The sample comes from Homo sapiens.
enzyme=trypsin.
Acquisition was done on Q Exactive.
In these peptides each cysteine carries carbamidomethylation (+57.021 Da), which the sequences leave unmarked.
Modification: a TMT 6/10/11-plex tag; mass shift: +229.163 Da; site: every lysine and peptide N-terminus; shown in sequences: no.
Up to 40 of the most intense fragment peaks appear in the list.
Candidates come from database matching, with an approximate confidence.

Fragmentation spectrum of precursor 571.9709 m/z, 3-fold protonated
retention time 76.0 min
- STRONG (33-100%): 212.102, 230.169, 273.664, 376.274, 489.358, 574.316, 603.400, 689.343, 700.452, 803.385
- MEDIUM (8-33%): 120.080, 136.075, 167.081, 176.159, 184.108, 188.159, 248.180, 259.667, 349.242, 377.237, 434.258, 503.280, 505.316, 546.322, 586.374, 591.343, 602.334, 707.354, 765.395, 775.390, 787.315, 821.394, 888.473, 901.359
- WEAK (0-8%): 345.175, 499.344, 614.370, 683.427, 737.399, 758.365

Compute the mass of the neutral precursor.
The value is 1712.891 Da, the product of (m/z − 1.00728) and 3.

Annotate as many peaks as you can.
376.274 (y1), 489.358 (y2), 603.400 (y3), 700.452 (y4), 377.237 (b1), 434.258 (b2), 787.315 (b5), 901.359 (b6), 586.374 (y3-17), 683.427 (y4-17), 503.280 (b3-98), 574.316 (b4-98), 689.343 (b5-98), 803.385 (b6-98), 349.242 (a1), 184.108 (int(PN-28)), 212.102 (int(PN)), 120.080 (imm(F)), 230.169 (whole tag)

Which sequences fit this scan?
FGS(ph)ADNIPNLK, confident, 99%

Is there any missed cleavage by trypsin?
No, none.